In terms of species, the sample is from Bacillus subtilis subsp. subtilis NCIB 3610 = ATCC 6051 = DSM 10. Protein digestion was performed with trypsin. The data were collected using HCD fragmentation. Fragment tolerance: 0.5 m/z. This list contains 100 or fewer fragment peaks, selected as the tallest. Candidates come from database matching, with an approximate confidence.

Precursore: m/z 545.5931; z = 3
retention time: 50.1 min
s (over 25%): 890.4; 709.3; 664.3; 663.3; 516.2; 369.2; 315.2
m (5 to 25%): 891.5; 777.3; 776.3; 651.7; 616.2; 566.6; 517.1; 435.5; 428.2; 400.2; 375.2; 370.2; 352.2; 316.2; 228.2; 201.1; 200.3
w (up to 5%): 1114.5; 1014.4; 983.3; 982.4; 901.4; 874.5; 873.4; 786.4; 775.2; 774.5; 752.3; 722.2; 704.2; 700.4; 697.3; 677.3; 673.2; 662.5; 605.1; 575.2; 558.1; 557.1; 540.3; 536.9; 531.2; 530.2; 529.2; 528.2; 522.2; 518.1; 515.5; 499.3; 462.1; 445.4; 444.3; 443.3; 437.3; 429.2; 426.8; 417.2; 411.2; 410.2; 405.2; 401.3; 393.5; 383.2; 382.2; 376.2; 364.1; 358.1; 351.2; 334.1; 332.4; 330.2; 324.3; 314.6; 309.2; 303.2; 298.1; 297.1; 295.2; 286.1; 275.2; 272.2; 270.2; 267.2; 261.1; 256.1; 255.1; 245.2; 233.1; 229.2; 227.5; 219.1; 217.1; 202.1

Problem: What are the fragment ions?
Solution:
201.1	b2-H2O+
219.1	b2+
334.1	b3+
435.5	y6++ or y3+
566.6	y8++
616.2	y9++
651.7	y10++
709.3	y11++

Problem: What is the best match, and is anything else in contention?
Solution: SMDAVFDRYDIFR (98%)

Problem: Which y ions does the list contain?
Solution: y8, y9, y10 and y11.

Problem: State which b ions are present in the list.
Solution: b2 and b3.

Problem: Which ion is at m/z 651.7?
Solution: m/z 651.7 represents y10++, namely the last 10 residues (AVFDRYDIFR), charge 2+.

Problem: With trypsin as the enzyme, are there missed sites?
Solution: The sequence shows 1: after R8.